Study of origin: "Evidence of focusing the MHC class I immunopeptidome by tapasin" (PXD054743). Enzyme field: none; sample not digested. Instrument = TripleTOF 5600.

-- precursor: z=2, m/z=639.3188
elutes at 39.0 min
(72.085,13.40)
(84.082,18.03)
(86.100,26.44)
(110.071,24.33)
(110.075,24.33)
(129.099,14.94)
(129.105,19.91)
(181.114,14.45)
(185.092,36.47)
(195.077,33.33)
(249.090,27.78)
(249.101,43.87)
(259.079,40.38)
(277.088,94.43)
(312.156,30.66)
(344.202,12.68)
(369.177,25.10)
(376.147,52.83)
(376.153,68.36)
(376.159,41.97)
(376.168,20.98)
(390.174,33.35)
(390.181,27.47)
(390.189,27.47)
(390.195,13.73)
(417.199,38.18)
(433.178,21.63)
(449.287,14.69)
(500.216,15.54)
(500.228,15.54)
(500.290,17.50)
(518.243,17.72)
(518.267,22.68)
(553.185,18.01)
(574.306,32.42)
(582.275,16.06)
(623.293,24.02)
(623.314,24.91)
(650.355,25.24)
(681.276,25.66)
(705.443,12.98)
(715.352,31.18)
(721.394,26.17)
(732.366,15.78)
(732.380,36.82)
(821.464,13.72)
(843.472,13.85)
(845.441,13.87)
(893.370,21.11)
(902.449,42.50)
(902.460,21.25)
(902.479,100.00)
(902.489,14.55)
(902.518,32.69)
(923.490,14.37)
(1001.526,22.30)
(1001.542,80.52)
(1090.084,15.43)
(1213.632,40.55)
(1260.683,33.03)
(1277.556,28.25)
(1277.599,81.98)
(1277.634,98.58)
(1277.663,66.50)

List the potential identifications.
M(ox)EVGITIQHAY (prob. 0.99)

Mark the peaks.
110.071 -> imm. H, 249.090 -> a(2), 259.079 -> b(2)-H2O, 277.088 -> b(2), 312.156 -> b(3)-CH4SO, 369.177 -> b(4)-CH4SO, 376.153 -> b(3), 390.174 -> y(3), 433.178 -> b(4), 500.228 -> y(4)-H2O, 518.243 -> y(4), 715.352 -> y(6)-NH3, 732.366 -> y(6), 845.441 -> y(7), 902.479 -> y(8), 1001.542 -> y(9)

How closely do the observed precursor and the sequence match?
+8.5 ppm, based on a calculated m/z of 639.3134.

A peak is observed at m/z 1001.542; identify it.
m/z 1001.542 = y(9); the last 9 residues (VGITIQHAY), charge 1+.